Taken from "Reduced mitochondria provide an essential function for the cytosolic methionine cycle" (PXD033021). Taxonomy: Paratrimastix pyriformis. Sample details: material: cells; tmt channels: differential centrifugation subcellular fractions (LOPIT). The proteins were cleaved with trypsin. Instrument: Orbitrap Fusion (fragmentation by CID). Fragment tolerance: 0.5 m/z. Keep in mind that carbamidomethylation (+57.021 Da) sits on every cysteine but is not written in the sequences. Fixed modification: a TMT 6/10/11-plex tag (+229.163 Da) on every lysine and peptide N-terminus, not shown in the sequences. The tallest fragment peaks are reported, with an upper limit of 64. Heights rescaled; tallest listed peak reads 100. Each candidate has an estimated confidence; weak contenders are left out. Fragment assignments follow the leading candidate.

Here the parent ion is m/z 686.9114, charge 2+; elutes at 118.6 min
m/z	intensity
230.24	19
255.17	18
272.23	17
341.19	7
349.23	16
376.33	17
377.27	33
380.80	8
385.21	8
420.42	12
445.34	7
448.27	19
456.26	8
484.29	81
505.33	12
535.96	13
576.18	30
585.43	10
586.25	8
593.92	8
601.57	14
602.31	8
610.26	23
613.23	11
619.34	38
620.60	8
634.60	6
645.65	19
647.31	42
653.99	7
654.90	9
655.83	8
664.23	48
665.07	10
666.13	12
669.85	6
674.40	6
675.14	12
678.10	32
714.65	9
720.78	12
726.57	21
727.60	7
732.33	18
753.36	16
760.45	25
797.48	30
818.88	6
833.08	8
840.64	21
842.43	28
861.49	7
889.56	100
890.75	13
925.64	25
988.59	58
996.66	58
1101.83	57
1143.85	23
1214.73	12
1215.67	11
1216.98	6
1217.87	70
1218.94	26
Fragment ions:
255.17 → y2-NH3
272.23 → y2
349.23 → a1
377.27 → b1
385.21 → y3
420.42 → a2
448.27 → b2
484.29 → y4
576.18 → b3
613.23 → y5
619.34 → a4
647.31 → b4
678.10 → precursor-H2O²⁺
726.57 → y6
727.60 → y6 iso1
760.45 → b5
797.48 → y7
861.49 → a6
889.56 → b6
890.75 → b6 iso1
925.64 → y8
988.59 → b7
996.66 → y9
1101.83 → b8
Interpretation: FAQALEVIPR
Est. probability: 99%
Bonds covered: 8 of 9 | Protein match: T-complex protein 1 subunit eta (PAPYR_10108, A0ABQ8U6R9) | Position in protein: 416-425 | Protein's organism: Paratrimastix pyriformis | Precursor neutral mass: 1371.808 Da | Termini: one end was not made by the enzyme | Order taken from the database: P9-R10